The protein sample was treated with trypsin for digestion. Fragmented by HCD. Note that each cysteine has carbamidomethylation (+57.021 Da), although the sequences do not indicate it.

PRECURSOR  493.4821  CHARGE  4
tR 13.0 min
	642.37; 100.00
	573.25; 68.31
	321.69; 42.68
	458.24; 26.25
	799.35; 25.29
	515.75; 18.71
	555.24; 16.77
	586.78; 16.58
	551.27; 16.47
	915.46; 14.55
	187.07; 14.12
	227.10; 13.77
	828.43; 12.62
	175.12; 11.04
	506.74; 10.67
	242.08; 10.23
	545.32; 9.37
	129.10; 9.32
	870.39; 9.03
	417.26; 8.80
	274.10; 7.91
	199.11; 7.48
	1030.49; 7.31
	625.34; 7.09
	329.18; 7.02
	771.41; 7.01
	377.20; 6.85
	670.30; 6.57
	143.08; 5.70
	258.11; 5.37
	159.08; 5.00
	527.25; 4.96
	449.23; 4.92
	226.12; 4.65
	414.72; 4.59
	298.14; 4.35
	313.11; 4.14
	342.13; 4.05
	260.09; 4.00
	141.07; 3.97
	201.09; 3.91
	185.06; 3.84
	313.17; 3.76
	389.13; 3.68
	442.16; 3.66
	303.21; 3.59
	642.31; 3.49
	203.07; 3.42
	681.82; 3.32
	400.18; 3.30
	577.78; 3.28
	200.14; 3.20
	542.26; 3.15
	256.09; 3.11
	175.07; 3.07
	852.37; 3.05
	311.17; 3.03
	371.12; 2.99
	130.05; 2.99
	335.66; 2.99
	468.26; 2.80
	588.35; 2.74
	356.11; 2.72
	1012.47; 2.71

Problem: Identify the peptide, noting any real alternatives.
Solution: KAEEDPEAADSGEPQNKR
Estimated probability: 99%

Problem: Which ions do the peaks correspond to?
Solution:
  143.08 internal AA
  159.08 internal AD-CO
  175.07 internal DS-CO
  175.12 y1
  185.06 internal DS-H2O
  187.07 internal AD
  199.11 internal PE-CO
  200.14 b2
  201.09 internal AE
  203.07 internal DS
  226.12 internal PQ
  227.10 internal PE
  242.08 internal DSG-H2O
  256.09 internal ADS-H2O
  258.11 internal AAD
  260.09 internal DSG
  274.10 internal ADS
  298.14 internal PEA
  303.21 y2
  311.17 b3-H2O
  313.17 y5-NH3++
  321.69 y5++
  329.18 b3
  335.66 b6++
  342.13 internal EDP
  377.20 y6-H2O++
  389.13 internal DSGE
  400.18 b7++
  414.72 y7++
  417.26 y3
  449.23 y8-H2O++
  458.24 y8++
  468.26 internal PQNK
  506.74 y9-H2O++
  515.75 y9++
  542.26 y10-H2O++
  545.32 y4
  551.27 y10++
  555.24 b5-H2O
  573.25 b5
  577.78 y11-H2O++
  586.78 y11++
  625.34 y5-NH3
  642.31 a6
  642.37 y5
  670.30 b6
  771.41 y6
  799.35 b7
  828.43 y7
  852.37 b8-H2O
  870.39 b8
  915.46 y8
  1012.47 y9-H2O
  1030.49 y9

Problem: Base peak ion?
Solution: Ion: y5. m/z: 642.37. Corresponds to the last 5 residues (PQNKR), charge 1+.